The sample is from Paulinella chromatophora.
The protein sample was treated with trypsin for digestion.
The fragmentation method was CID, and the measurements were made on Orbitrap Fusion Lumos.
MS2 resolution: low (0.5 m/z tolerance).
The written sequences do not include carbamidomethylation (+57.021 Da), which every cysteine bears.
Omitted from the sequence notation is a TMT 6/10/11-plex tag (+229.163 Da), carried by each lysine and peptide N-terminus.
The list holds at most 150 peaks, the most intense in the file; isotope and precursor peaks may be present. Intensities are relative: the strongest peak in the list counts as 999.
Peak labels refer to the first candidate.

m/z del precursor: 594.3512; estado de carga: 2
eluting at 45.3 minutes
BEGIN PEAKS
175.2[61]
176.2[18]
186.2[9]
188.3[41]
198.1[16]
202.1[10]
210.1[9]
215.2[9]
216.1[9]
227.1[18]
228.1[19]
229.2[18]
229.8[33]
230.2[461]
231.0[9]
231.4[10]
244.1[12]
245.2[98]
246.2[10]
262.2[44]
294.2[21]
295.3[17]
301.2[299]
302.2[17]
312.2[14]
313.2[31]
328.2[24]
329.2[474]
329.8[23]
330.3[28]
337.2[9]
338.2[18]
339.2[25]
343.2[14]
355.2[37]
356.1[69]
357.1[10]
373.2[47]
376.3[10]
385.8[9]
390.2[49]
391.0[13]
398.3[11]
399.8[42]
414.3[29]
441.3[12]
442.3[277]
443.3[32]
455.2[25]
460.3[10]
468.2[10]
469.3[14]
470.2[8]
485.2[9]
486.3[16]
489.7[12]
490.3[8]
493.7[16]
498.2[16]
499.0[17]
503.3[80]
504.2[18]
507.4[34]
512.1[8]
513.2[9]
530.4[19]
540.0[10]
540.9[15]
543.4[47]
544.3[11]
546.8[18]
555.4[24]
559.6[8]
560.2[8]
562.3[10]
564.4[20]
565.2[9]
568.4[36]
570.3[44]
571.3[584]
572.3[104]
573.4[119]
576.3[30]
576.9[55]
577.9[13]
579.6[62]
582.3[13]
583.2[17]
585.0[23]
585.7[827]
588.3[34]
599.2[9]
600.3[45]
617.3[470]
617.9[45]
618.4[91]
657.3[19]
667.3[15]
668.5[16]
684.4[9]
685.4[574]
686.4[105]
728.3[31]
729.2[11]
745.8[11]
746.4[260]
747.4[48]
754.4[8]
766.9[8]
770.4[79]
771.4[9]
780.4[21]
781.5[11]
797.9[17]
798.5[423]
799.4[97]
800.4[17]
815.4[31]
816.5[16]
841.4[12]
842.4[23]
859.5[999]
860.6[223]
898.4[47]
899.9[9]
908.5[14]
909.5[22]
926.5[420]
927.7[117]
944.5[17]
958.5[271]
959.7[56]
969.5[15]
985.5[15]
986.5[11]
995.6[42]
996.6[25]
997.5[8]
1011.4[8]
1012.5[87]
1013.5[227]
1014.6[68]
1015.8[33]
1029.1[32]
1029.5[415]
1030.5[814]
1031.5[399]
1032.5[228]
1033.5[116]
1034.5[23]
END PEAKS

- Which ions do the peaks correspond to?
  175.2 (y1 +R), 262.2 (y2 +S), 390.2 (y3 +Q), 503.3 (y4 +L), 617.3 (y5 +N), 746.4 (y6 +E), 859.5 (y7 +L), 329.2 (b1 +V), 442.3 (b2 +L), 571.3 (b3 +E), 685.4 (b4 +N), 798.5 (b5 +L), 926.5 (b6 +Q), 1013.5 (b7 +S), 373.2 (y3-17), 600.3 (y5-17), 728.3 (y6-18), 780.4 (b5-18), 909.5 (b6-17), 995.6 (b7-18), 301.2 (a1), 414.3 (a2), 543.4 (a3), 585.7 (p-18^2), 391.0 (y3 iso1), 443.3 (b2 iso1), 504.2 (y4 iso1), 572.3 (b3 iso1), 686.4 (b4 iso1), 729.2 (y6-18 iso1), 747.4 (y6 iso1), 799.4 (b5 iso1), 860.6 (y7 iso1), 927.7 (b6 iso1), 1014.6 (b7 iso1)

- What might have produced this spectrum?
  VLENLQSR
Chance of being right: 99%

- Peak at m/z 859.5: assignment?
  At m/z 859.5 the ion is y7, which denotes the last 7 residues (LENLQSR), charge 1+.

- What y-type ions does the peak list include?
  y1, y2, y3, y4, y5, y6 and y7.

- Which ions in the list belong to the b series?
  b1, b2, b3, b4, b5, b6 and b7.

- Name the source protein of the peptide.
  ATP synthase gamma chain, chloroplastic (atpC, B1X3Y7), residues 52 to 59; number of other genes with the same peptide: 1.